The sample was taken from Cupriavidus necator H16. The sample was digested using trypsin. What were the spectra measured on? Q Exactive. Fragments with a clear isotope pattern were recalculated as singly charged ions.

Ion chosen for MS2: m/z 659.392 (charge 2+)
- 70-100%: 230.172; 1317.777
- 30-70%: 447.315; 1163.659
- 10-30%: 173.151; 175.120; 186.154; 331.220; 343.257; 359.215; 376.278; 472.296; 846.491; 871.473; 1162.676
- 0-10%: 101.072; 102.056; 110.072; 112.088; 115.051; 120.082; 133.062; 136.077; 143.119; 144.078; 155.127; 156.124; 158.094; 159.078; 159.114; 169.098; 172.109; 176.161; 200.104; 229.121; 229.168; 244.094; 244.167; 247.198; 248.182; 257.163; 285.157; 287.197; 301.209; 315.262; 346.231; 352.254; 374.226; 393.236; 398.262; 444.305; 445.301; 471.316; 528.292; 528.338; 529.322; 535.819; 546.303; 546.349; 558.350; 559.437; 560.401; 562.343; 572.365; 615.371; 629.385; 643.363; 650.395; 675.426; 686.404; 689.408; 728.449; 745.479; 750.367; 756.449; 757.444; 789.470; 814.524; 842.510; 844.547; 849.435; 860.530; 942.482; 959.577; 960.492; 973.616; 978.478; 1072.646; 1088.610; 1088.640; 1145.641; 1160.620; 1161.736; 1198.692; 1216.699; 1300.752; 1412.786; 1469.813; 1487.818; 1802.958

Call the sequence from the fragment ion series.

Charge 2+ and m/z 659.392 put the neutral mass of the precursor at 1316.769 Da.

y series from the C-terminal end, starting value H2O + H+ (19.018):
y1 376.278: +357.260 = K(+229.16)
y2 447.315: +71.037 = A
y3 562.343: +115.028 = D
y4 675.426: +113.083 = L/I
y5 789.470: +114.044 = N
y6 846.491: +57.021 = G
y7 959.577: +113.086 = L/I
Beyond the last y ion, up to the whole peptide (MH+): 358.20 = E with the terminal +229.16

For the b series, read from the N-terminus and start from a proton (1.007):
b1 359.215: +358.208 = E with the terminal +229.16
b2 472.296: +113.081 = L/I
b3 529.322: +57.026 = G
b4 643.363: +114.041 = N
b5 756.449: +113.086 = L/I
b6 871.473: +115.024 = D
Beyond the last b ion, up to the whole peptide (MH+, less water): 428.29 = possibly A + K(+229.16)

We match the spectrum to [TMT6plex]-ELGNLDAK[TMT6plex], calculated mass 1316.771 Da. Telling L from I takes more than these masses.

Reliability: 99%
Interpreted peaks:
230.172 tag ion
1317.777 precursor
447.315 y2
359.215 b1
376.278 y1
871.473 b6
472.296 b2
331.220 a1
846.491 y6
959.577 y7
643.363 b4
562.343 y3
529.322 b3
728.449 a5
756.449 b5
444.305 a2
675.426 y4
789.470 y5
102.056 imm(E)
650.395 precursor-18^2
285.157 internal-LGN
615.371 a4